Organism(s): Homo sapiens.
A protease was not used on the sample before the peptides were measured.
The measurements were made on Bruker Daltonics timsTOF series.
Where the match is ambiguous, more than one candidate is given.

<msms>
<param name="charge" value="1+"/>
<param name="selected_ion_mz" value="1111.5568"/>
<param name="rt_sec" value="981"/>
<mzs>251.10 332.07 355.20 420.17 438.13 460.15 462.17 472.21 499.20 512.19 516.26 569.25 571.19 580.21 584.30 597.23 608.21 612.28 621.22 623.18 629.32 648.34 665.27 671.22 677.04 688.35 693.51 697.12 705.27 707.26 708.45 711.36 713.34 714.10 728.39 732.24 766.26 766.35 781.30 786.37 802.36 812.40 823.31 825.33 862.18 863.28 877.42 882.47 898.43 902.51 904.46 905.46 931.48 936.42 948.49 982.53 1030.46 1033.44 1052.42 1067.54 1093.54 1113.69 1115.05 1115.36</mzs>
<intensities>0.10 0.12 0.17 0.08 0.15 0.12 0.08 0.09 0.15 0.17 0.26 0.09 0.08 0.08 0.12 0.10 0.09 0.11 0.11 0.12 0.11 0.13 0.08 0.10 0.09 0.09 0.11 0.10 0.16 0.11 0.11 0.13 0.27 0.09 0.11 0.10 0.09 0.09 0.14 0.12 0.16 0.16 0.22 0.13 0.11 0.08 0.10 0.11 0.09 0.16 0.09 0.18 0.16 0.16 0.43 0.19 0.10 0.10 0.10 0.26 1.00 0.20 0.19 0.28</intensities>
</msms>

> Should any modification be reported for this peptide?
No, none.

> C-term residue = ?
Y (tyrosine).

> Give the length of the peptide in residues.
Residues: 9.

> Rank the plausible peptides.
ETERIVTTY 0.99

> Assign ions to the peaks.
prec-H2O at 1093.54, b4 at 516.26, y8 at 982.53, b7-NH3 at 812.40, b4-NH3 at 499.20, b6-NH3 at 711.36, b5 at 629.32, b5-NH3 at 612.28, b6 at 728.39

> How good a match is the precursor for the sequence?
From the calculated m/z, 1111.5630, an error of -5.6 ppm follows.